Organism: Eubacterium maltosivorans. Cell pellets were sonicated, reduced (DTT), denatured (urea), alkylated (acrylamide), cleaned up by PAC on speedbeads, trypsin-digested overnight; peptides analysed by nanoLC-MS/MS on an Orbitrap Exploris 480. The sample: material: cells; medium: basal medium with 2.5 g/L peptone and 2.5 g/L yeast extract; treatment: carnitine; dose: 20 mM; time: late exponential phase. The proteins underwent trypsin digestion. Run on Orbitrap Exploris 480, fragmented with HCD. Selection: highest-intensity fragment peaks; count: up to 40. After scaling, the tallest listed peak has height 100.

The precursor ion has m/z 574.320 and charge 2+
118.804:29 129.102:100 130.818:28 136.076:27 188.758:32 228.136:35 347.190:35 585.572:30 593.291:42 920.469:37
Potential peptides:
* KVIDVPGYEK	low
Precursor neutral mass: 1146.625 Da
Labelled peaks: y1-H2O 129.102 | y5 593.291 | y8 920.469 | immonium Y 136.076